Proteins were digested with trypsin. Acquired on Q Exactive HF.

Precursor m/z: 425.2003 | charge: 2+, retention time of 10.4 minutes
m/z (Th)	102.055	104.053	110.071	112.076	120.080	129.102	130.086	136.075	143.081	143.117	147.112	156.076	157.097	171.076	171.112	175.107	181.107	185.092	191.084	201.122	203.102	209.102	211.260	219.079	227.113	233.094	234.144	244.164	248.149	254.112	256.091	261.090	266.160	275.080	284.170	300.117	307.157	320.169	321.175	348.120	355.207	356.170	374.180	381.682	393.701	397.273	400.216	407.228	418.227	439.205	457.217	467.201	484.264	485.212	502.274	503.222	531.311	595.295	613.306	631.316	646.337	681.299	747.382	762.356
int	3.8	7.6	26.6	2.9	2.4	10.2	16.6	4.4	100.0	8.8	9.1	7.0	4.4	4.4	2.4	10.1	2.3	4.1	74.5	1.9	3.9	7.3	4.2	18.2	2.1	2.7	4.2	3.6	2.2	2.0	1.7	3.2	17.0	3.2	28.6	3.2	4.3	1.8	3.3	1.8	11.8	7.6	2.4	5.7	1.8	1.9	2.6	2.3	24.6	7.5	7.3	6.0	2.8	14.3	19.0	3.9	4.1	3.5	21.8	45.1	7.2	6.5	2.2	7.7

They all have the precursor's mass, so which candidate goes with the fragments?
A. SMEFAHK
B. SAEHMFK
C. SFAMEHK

Chosen: A (SMEFAHK). Matching b and y ions: 9 for A, 3 for B and 4 for C.

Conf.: 99%
Peak labels: 102.055 is imm E, 104.053 is imm M, 110.071 is imm H, 120.080 is imm F, 129.102 is y(1)-H2O+, 130.086 is y(1)-NH3+, 147.112 is y(1)+, 181.107 is internal-AH-CO, 191.084 is a(2)+, 209.102 is internal-AH, 219.079 is b(2)+, 233.094 is internal-ME-CO, 261.090 is internal-ME, 266.160 is y(2)-H2O+, 284.170 is y(2)+, 307.157 is y(5)-H2O++, 348.120 is b(3)+, 355.207 is y(3)+, 356.170 is internal-FAH, 381.682 is y(6)++, 484.264 is y(4)-H2O+, 485.212 is internal-EFAH, 502.274 is y(4)+, 613.306 is y(5)-H2O+, 631.316 is y(5)+, 762.356 is y(6)+